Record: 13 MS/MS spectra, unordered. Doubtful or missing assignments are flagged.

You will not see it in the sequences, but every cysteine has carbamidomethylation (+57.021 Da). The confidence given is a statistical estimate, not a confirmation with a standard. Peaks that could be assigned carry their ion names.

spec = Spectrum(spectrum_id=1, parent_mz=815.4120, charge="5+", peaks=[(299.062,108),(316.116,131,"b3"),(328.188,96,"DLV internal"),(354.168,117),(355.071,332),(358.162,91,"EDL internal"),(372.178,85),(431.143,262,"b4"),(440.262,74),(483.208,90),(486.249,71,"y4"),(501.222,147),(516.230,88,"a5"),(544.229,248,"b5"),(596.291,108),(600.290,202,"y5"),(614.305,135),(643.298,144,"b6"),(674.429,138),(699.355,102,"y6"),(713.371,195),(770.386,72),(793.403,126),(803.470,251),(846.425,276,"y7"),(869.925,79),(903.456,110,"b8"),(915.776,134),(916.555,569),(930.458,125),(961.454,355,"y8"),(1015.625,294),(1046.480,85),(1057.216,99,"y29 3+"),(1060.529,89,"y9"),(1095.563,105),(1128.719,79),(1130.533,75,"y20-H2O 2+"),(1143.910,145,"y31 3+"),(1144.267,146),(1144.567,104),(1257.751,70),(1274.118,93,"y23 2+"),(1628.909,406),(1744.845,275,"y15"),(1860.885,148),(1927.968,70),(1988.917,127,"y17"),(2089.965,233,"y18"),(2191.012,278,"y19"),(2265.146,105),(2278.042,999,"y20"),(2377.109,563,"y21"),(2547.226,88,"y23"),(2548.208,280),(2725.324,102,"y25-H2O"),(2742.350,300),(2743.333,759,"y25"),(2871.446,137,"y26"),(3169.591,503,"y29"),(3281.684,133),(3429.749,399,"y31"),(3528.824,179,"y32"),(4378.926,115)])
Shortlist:
#1 DAEDLVFIALNKPVGIVSTTEDGERDNIVDFVNHSSR via the M+1 peak, 0.99
Calculated mass: 4071.0185 Da; Cleavages seen: 20 of 36

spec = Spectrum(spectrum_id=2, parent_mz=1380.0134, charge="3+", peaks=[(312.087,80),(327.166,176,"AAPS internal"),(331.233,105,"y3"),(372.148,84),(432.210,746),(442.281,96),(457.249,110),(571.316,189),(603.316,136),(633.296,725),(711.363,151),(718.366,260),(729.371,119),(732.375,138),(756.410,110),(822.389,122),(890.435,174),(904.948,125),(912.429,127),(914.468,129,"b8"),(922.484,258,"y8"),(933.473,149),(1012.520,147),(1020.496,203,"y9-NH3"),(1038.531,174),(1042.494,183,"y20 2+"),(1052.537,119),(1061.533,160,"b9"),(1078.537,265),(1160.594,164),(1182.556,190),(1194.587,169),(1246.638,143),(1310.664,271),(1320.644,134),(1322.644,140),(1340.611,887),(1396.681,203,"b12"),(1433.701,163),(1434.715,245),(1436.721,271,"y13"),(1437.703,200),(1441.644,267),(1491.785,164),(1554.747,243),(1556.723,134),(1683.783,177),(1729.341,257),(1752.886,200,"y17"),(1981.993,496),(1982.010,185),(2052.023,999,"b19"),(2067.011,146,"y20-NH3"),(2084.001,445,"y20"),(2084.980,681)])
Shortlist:
#1 DFDAIRPVFFSTSQLGQAAPSFGGTTGTLQDAYDLEALK via the M+3 peak, 0.45
#2 DFDAIRPVFFSTSQLGQAAPSFGGTTGTLQ[Deamidated]DAYDLEALK via the M+2 peak, 0.05
Either deamidation, or the instrument picked a heavier isotope.

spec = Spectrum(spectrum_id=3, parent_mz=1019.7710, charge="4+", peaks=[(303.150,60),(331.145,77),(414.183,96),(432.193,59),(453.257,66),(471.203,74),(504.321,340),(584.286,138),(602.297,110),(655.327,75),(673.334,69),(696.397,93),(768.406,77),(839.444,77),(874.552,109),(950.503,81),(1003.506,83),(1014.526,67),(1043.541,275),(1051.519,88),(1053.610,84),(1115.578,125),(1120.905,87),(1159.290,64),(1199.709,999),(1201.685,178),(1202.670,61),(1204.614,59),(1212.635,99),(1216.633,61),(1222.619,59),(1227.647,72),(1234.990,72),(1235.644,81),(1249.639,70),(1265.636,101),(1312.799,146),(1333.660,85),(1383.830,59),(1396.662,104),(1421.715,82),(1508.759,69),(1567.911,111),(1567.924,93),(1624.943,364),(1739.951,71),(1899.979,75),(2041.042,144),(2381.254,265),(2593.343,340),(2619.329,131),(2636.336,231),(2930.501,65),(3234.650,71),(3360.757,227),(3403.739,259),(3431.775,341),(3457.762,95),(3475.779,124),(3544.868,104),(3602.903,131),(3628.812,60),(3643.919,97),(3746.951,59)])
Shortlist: not identified

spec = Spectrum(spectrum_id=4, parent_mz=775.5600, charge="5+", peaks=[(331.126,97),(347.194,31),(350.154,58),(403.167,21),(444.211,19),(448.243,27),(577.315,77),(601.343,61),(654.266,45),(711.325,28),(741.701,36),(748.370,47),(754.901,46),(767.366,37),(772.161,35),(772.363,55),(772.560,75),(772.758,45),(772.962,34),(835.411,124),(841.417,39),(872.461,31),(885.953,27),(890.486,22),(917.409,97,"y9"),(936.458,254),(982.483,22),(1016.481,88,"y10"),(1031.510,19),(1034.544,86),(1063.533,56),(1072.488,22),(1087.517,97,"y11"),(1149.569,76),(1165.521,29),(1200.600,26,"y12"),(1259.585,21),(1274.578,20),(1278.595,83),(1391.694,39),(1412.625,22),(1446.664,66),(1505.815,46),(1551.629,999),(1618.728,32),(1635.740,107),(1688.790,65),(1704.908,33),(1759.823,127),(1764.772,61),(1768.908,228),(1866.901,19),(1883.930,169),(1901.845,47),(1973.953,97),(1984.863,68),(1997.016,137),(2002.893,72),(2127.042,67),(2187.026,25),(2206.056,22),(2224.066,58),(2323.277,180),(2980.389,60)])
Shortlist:
#1 M[Oxidation]LVTTDKFSNDPMN[Deamidated]VVDWVNMFALAVNEENAAGGR via the M+1 peak, 0.20
#2 M[Oxidation]LVTTDKFSNDPMNVVDWVN[Deamidated]MFALAVNEENAAGGR via the M+1 peak, 0.15
#3 M[Oxidation]LVTTDKFSN[Deamidated]DPMNVVDWVNMFALAVNEENAAGGR via the M+1 peak, 0.15

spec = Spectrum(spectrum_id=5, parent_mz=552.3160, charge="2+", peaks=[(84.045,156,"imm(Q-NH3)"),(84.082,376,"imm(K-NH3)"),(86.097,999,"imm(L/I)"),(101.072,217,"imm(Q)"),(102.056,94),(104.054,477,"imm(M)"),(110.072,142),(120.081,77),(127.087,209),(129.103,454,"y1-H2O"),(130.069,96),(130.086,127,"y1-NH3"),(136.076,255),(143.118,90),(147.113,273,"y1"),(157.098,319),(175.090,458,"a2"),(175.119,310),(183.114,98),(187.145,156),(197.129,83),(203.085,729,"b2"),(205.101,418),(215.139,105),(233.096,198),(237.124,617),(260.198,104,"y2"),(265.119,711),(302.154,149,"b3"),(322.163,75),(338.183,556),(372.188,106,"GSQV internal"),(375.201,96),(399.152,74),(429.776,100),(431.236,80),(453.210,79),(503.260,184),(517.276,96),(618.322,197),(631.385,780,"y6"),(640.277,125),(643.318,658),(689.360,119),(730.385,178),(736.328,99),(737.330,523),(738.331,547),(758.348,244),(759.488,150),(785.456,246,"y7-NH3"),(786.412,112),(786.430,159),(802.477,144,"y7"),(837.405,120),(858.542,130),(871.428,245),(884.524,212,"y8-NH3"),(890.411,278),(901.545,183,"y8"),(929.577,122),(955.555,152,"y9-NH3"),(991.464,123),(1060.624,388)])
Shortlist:
#1 MAVK[Carbamyl]GSQVIK, 0.90
Calculated mass: 1102.6169 Da; Cleavages seen: 5 of 9

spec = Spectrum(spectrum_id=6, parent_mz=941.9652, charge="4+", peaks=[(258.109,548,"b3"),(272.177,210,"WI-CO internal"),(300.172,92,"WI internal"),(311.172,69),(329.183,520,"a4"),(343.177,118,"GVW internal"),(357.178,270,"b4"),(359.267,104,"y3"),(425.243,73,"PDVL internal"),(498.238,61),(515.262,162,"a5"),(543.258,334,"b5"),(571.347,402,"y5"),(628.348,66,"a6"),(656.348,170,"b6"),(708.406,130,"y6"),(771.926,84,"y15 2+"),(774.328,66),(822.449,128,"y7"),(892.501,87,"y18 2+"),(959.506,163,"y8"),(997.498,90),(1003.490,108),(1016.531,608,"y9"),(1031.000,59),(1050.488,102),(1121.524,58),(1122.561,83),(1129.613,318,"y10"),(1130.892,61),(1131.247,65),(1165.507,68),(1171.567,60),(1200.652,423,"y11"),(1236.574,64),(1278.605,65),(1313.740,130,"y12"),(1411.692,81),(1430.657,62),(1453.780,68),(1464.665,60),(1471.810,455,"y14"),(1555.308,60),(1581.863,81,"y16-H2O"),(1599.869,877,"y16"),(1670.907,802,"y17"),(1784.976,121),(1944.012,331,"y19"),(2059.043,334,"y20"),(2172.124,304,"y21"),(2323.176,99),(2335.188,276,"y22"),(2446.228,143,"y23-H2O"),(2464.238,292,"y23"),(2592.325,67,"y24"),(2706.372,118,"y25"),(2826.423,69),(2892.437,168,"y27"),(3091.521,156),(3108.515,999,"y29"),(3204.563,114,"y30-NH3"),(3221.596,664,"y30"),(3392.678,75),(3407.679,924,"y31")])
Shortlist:
#1 AEGVWITDADNKEYLDCLAGAGTLALGHNHPDVLK via the M+1 peak, 0.90
#2 AEGVWITDADN[Deamidated]KEYLDCLAGAGTLALGHNHPDVLK, 0.05
Either deamidation, or the instrument picked a heavier isotope.
Calculated mass: 3762.8312 Da; Cleavages seen: 26 of 34

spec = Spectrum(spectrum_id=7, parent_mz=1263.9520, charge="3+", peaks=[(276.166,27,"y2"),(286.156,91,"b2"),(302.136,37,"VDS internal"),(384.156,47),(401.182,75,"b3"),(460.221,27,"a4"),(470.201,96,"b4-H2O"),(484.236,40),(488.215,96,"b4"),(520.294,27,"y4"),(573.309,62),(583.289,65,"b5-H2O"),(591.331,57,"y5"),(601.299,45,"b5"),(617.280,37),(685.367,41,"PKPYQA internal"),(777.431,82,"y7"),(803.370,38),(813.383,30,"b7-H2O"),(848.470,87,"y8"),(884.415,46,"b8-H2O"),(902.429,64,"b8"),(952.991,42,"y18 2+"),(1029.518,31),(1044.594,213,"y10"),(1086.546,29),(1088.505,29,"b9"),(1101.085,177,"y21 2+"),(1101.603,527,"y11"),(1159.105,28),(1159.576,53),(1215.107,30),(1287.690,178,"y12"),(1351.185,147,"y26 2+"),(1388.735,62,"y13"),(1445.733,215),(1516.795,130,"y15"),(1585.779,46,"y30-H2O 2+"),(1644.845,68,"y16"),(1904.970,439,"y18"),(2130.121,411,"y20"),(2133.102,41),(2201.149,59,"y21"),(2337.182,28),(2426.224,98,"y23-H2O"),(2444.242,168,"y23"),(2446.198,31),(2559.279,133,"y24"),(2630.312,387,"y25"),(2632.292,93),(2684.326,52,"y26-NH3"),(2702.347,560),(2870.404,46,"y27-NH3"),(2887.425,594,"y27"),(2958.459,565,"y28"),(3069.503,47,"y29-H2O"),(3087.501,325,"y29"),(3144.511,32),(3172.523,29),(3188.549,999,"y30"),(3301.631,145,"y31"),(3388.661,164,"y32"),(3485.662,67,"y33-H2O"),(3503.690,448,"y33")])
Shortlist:
#1 WVDSITEAWAADQDAPKPYQAGTWGPVASVAMITR via the M+1 peak, 0.99
Calculated mass: 3787.8304 Da; Cleavages seen: 25 of 34; Source protein: Glucose-6-phosphate 1-dehydrogenase (zwf, A0A144H1I3); Position in protein: 448-482

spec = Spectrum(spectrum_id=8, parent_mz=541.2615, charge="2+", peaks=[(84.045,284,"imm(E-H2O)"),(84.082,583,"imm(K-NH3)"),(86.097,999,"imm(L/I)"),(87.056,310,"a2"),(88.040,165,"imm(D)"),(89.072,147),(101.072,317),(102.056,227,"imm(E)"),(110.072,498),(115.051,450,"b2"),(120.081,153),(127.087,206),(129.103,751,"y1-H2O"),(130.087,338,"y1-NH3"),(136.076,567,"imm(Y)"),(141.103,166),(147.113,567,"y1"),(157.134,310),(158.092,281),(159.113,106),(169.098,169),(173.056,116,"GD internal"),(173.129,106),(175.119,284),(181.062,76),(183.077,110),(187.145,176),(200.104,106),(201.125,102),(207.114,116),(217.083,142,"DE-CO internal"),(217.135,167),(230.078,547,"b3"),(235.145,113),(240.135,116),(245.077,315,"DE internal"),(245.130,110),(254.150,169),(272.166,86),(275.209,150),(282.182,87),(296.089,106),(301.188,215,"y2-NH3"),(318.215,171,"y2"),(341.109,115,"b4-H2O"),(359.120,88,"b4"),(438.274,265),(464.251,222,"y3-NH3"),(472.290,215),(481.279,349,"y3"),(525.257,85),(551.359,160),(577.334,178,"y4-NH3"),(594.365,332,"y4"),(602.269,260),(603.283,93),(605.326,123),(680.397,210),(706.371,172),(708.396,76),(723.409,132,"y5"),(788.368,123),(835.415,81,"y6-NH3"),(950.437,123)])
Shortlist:
#1 GGDEELYK[Carbamyl]K, 0.90
Calculated mass: 1080.5088 Da; Cleavages seen: 7 of 8

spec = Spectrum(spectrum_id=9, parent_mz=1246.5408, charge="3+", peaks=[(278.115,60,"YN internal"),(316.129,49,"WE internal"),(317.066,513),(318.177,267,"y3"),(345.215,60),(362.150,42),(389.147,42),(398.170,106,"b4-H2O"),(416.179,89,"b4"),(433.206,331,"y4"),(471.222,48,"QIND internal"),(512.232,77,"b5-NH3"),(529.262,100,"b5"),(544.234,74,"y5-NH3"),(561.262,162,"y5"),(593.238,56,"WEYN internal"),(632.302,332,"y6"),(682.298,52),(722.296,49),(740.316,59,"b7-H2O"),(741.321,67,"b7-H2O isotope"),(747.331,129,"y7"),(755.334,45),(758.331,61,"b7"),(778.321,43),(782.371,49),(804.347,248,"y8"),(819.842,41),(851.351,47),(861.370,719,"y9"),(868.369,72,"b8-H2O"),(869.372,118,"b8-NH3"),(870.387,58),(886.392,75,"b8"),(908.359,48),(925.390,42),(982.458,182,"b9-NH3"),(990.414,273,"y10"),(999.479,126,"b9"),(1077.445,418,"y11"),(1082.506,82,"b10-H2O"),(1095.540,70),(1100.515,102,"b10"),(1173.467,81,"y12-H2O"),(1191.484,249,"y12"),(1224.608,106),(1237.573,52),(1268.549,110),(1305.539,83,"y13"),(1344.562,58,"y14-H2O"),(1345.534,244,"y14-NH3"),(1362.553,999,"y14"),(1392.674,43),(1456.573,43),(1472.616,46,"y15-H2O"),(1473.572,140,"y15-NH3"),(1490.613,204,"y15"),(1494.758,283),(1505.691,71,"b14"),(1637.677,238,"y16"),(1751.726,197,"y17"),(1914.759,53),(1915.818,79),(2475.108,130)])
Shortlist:
#1 GETQINDQLTGYGQWEYNFQGNNSEGGDAQDGNK via the M+3 peak, 0.99
Calculated mass: 3733.5789 Da; Cleavages seen: 22 of 33; Source protein: Porin OmpF (ompF, A0A7H8UKZ6); Position in protein: 63-96

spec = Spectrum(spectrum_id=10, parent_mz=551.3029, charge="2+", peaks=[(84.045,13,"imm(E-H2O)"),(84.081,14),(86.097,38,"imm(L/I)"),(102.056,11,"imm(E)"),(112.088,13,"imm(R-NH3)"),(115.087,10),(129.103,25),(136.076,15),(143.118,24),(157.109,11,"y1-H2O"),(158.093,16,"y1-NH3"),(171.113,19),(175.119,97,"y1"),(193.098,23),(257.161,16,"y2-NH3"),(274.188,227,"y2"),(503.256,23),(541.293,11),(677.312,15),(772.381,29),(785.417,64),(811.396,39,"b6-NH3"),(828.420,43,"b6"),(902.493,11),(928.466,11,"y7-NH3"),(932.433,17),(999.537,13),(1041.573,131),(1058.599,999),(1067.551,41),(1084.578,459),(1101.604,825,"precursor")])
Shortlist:
#1 REEIK[Carbamyl]EVR, 0.30
#2 [Carbamyl]-REEIKEVR, 0.05
Too few site-determining ions to place the modification firmly.

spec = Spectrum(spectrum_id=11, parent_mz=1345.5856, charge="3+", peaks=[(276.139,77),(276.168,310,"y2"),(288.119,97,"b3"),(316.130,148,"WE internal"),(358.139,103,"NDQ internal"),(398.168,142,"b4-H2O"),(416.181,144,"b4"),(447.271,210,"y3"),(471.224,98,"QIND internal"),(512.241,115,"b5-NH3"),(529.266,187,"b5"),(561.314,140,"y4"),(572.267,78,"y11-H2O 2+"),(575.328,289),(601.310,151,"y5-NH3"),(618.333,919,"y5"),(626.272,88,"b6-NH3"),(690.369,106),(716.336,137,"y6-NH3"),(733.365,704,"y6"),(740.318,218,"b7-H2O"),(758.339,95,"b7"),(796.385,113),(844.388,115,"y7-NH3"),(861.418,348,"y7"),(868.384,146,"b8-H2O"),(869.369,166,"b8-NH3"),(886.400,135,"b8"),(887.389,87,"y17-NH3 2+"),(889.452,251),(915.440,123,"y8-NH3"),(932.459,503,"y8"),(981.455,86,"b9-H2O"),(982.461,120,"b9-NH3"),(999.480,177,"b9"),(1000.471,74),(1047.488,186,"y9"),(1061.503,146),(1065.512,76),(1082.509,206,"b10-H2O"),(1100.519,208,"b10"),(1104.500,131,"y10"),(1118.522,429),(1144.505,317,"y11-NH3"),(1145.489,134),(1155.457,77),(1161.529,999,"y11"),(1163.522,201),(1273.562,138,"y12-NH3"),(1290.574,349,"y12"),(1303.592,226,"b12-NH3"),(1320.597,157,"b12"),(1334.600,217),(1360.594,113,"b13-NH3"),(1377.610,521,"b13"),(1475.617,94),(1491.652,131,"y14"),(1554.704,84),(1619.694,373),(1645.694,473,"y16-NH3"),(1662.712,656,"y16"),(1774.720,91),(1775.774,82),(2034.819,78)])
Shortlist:
#1 GETQINDQLTGYGQWEYNFQGNNSEGGDAQDGNK[Carbamyl]TR, 0.90
Calculated mass: 4033.7335 Da; Cleavages seen: 22 of 35; Source protein: Porin OmpF (ompF, A0A7H8UKZ6); Position in protein: 63-98

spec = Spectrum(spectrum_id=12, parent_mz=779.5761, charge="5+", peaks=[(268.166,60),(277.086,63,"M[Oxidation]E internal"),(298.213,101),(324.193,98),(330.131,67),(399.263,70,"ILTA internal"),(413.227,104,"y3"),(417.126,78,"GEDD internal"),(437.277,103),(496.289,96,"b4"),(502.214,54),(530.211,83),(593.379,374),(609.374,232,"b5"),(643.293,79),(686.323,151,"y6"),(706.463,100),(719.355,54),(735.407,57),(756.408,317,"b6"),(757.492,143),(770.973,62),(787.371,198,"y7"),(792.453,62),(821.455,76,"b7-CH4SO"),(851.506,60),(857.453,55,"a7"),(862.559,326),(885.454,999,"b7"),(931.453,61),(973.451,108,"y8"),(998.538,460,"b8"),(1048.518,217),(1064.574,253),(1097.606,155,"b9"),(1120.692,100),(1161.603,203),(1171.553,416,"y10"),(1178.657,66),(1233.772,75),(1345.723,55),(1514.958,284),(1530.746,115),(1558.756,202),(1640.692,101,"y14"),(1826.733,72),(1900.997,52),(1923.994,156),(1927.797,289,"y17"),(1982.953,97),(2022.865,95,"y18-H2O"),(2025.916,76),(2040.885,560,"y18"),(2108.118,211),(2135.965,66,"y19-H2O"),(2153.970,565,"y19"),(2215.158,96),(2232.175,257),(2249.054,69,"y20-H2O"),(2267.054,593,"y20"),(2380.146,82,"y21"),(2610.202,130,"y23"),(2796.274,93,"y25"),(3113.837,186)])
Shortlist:
#1 RLPELM[Oxidation]ELVGEDDILILTADHGCDPTWTGTDHTR via the M+1 peak, 0.99
Calculated mass: 3891.8408 Da; Cleavages seen: 18 of 33; Source protein: Phosphopentomutase (deoB, A0AAW6S8W1); Position in protein: 328-361

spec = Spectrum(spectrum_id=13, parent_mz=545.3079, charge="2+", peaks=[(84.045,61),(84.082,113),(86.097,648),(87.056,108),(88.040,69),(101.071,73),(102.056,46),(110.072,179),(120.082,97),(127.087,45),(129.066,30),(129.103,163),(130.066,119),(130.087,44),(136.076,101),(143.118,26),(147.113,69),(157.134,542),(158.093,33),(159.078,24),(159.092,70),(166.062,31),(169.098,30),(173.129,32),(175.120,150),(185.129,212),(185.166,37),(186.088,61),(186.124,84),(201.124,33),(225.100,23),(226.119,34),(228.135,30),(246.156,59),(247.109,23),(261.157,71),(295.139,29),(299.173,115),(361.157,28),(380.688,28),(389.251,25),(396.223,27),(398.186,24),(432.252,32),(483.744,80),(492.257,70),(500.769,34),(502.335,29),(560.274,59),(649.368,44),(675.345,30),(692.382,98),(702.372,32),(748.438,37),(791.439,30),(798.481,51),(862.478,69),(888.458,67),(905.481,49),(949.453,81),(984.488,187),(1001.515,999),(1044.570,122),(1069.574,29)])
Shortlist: no confident match

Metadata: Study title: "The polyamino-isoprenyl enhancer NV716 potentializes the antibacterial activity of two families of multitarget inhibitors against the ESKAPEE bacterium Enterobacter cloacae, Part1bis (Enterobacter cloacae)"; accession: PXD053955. Sample source (organism): Enterobacter cloacae. The protein sample was treated with trypsin for digestion. Measured on Q Exactive Plus. Charge deconvolution was applied to those fragments whose charge was readable.